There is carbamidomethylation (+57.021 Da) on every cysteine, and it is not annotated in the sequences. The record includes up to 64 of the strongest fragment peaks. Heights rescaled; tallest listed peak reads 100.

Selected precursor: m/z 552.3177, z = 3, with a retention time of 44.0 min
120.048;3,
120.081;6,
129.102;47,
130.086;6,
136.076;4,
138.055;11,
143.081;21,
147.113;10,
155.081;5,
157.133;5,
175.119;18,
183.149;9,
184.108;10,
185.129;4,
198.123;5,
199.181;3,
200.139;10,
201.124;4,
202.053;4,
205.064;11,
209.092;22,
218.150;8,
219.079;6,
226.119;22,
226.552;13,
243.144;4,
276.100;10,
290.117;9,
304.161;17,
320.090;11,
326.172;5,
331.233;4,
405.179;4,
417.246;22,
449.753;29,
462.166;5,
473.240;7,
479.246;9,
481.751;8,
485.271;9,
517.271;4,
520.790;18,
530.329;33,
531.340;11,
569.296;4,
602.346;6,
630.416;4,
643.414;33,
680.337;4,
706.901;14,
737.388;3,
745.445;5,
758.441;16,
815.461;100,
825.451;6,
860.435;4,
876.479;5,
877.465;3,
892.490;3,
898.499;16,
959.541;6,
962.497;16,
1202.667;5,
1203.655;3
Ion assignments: y1 +K = 147.113, y2 +A = 218.150, y3 +L = 331.233, y6 +VSL = 630.416, y7 +D = 745.445, y9 +DV = 959.541, y11 +DK = 1202.667, y13^2 +PI = 706.901, b2 +NK = 243.144, y1-H2O = 129.102, y1-NH3 = 130.086, y2-H2O = 200.139, y2-NH3 = 201.124, b2-NH3 = 226.119, b8-H2O = 892.490
Putative peptide: NKPIDKDVDVSLLAK (strong, 90%)
Formula: C73H127N19O24 | Calculated mass: 1653.9301 Da | Precursor error: +0.7 ppm | Explained intensity: 20% | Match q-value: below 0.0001 | Species: Fervidobacterium pennivorans
Another precursor seems to contribute: AAM(+15.99)GDILIER [z=2] - b2 = 143.081, y1 = 175.119, b3 = 290.117, y2 = 304.161, y3 = 417.246, b5 = 462.166, y4 = 530.329, y5 = 643.414, y6 = 758.441, y7 = 815.461, y8 = 962.497

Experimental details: This sample is of Fervidobacterium pennivorans DSM 9078 origin. Enzyme used for proteolysis: trypsin. Which instrument? Orbitrap Exploris 480.